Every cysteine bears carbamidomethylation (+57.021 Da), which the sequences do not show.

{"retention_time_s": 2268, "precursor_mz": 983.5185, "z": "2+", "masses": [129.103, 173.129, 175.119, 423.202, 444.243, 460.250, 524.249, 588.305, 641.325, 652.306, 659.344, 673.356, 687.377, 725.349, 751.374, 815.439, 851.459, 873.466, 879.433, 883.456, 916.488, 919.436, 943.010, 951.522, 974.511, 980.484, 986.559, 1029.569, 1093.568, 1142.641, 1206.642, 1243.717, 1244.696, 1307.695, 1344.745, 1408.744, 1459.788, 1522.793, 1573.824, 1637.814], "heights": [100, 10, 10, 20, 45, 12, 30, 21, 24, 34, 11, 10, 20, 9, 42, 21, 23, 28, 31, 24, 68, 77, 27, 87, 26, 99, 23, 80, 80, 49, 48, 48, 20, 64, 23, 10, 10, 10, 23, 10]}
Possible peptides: {"SLKDNTTLLTQVQTTM[+15.9949]R": "99%"}
Chemical formula: C81H144N24O30S | Calculated mass: 1965.0201 Da | Share of listed intensity explained: 75% | From protein: Dynactin subunit 2 (DCTN2, Q13561) | Residues: 363-379 | Taxon: Homo sapiens
Annotation: 173.129 = a2, 175.119 = y1, 423.202 = y3, 444.243 = b4, 460.250 = y4-64, 524.249 = y4, 588.305 = y5-64, 641.325 = b6-18, 652.306 = y5, 659.344 = b6, 687.377 = y6-64, 751.374 = y6, 815.439 = y7-64, 851.459 = y15-64(2+), 873.466 = b8, 879.433 = y7, 883.456 = y15(2+), 916.488 = y8-64, 951.522 = prec-64(2+), 974.511 = prec-18(2+), 980.484 = y8, 986.559 = b9, 1029.569 = y9-64, 1093.568 = y9, 1206.642 = y10, 1307.695 = y11, 1344.745 = y12-64, 1408.744 = y12, 1522.793 = y13, 1573.824 = y14-64, 1637.814 = y14

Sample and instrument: organism=Homo sapiens. The fragmentation method was HCD.